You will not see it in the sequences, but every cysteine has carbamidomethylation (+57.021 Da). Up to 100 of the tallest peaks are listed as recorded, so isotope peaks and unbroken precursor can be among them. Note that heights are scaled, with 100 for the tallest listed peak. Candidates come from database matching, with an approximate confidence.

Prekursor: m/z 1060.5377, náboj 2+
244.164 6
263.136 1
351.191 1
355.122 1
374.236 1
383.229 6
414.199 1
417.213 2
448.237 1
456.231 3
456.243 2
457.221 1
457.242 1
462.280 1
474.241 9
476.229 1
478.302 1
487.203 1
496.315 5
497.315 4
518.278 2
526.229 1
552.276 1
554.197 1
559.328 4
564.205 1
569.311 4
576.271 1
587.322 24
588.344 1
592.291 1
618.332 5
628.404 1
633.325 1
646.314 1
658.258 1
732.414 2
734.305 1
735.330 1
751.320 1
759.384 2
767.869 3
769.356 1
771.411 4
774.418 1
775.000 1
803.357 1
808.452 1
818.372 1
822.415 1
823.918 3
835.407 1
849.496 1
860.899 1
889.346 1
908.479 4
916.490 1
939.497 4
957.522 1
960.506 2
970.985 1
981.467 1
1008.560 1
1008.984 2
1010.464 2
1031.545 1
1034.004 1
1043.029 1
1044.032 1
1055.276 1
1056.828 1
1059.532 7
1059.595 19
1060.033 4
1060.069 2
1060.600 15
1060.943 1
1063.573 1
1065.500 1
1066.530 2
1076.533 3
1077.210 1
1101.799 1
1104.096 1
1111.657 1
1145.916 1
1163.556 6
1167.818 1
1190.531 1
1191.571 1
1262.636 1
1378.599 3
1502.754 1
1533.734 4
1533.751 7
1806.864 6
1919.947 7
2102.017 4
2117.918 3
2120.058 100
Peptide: SLLCLPSSVSCGQITCIPK
P(correct): 99%
Alternatives: none found
PTMs: only the fixed ones
Molecular formula: C89H154N24O29S3
Monoisotopic mass: 2119.0476 Da
Protein match: Pro-interleukin-16 (Il16, O54824)
Position in protein: 994-1012
Order taken from the database: S1-L2, P6-S7, G12-I14, T15-I17, P18-K19
Peak labels: y2 = 244.164, y5 = 618.332, y8 = 916.490, y9 = 1076.533, y10 = 1163.556, y11 = 1262.636, y14 = 1533.734, y15++ = 823.918, y16 = 1806.864, y17 = 1919.947, b4 = 474.241, b5 = 587.322, b7 = 771.411, b9 = 957.522, b14 = 1502.754, b4-H2O = 456.231, b5-H2O = 569.311, b9-H2O = 939.497, a5 = 559.328, prec = 2120.058

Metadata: The sample under study is from Mus musculus. Experimental condition: material: bone marrow myeloma cells; treatment: immunoprecipitation with anti-YBX1 antibody; extract: YBX1 immunoprecipitate, in-gel trypsin digest. The proteins were cleaved with trypsin. MS instrument: Q Exactive HF | fragmentation: CID.